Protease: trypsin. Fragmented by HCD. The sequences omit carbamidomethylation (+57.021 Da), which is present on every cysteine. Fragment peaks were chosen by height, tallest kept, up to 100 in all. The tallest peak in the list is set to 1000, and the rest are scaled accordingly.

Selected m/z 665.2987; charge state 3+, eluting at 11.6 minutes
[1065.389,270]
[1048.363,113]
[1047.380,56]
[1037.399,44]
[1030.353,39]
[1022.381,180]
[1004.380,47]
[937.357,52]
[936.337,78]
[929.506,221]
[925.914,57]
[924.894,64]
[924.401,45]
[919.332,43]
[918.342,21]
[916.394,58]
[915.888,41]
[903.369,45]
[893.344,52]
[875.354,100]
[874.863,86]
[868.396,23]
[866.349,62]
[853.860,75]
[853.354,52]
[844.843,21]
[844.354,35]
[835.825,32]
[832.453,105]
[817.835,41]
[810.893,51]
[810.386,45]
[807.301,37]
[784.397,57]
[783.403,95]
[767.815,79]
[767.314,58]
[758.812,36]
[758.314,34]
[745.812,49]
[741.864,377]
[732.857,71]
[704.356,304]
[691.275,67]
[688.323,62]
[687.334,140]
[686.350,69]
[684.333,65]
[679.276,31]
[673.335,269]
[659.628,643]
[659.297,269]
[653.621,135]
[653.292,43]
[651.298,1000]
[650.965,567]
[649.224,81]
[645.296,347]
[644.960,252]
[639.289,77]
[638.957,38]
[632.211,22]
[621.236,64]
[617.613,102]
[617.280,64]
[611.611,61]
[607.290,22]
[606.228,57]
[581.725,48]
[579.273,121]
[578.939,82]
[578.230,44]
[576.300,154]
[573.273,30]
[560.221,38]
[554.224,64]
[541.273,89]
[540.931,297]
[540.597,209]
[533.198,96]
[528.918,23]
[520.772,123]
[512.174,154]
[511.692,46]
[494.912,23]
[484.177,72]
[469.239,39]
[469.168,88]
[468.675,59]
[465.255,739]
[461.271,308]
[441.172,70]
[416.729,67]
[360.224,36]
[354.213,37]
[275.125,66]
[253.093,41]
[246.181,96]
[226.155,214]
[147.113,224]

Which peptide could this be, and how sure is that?
(carb)-TDDHHGTEEPKQDTNVK (99%)

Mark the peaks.
y1 (147.113) | int(PK) (226.155) | y2 (246.181) | int(DH) (253.093) | int(HH) (275.125) | int(PKQ) (354.213) | y3 (360.224) | y7++ (416.729) | y4 (461.271) | y8++ (465.255) | b8++ (468.675) | int(PKQD) (469.239) | a4 (484.177) | b4 (512.174) | y9-H2O++ (520.772) | b9++ (533.198) | y14+++ (540.597) | y14+++ 13C (540.931) | y5 (576.300) | y15+++ (578.939) | y15+++ 13C (579.273) | b10++ (581.725) | y16+++ (617.280) | y16+++ 13C (617.613) | prec-H2O+++ (659.297) | prec-NH3+++ (659.628) | y12++ (673.335) | int(PKQDTN) (684.333) | y6-H2O (686.350) | y6-NH3 (687.334) | y6 (704.356) | y13-H2O++ (732.857) | y13++ (741.864) | b13-H2O++ (758.314) | b13-H2O++ 13C (758.812) | b13++ (767.314) | b13++ 13C (767.815) | b7 (807.301) | y14++ (810.386) | y14++ 13C (810.893) | b14++ (817.835) | y7 (832.453) | b15-NH3++ (866.349) | b15++ (874.863) | b16-NH3++ (915.888) | b16-NH3++ 13C (916.394) | b8-H2O (918.342) | b16++ (924.401) | y8 (929.506) | b8 (936.337) | a9 (1037.399) | b9-H2O (1047.380) | b9 (1065.389)